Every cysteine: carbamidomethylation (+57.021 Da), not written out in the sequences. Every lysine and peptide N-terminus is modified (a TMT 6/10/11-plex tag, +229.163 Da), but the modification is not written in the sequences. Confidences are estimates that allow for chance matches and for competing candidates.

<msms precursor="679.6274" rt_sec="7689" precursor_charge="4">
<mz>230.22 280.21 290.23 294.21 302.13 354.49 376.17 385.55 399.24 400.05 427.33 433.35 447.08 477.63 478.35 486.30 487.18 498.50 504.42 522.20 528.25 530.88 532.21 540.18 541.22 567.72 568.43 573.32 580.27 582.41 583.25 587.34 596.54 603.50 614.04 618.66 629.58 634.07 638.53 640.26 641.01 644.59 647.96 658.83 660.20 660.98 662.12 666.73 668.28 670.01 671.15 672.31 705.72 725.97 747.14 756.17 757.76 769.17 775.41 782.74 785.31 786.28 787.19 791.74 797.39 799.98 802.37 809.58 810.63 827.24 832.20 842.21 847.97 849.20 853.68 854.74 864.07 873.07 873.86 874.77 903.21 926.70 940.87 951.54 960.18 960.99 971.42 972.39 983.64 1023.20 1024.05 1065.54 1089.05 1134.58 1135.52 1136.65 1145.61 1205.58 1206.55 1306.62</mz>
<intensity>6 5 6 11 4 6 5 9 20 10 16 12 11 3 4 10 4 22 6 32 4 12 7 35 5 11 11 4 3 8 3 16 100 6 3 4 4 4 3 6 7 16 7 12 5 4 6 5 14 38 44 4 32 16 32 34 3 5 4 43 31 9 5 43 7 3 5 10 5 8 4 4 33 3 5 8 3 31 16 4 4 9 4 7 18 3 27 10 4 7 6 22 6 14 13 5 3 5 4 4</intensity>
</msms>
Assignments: {"y2 +DR": 290.23, "y3 +H": 427.33, "y4 +L": 540.18, "y5 +M": 671.15, "y6 +N": 785.31, "y7 +W": 971.42, "y7++": 486.30, "y8 +Y": 1134.58, "y8++": 567.72, "y9 +A": 1205.58, "y10 +T": 1306.62, "y16++": 960.18, "b1 +K": 587.34, "b1++": 294.21, "b3 +PL": 797.39, "b3++": 399.24, "b7++": 596.54, "b8++ +F": 670.01, "b9++ +A": 705.72, "b10++ +T": 756.17, "b11++ +A": 791.74, "b12++ +Y": 873.07, "b14++ +WN": 1023.20, "b17+++ +MLH": 809.58, "b18+++ +D": 847.97, "b10-H2O++": 747.14, "y4 M+1": 541.22, "y5 M+1": 672.31, "y6 M+1": 786.28, "y7 M+1": 972.39, "y9 M+1": 1206.55}
Sequences that fit:
  KPLPPSLFATAYWNMLHDR, 99%
Chemical formula: C122[13C]8H197N29[15N]2O30S; Bond coverage: 14 of 18; Measured neutral mass: 2714.480 Da; Order not shown by the fragments: P2-L3, P4-L7

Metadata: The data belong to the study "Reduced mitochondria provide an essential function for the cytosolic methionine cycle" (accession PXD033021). Sampled organism(s): Paratrimastix pyriformis. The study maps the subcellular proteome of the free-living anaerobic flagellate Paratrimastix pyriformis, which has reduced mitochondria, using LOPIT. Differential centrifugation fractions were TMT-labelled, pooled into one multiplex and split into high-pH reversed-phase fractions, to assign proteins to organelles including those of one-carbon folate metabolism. Conditions of this sample: material: cells; tmt channels: differential centrifugation subcellular fractions (LOPIT). Digested with trypsin. Spectra were recorded on Orbitrap Fusion using CID fragmentation. The fragment scans are low resolution (about ±0.5 m/z).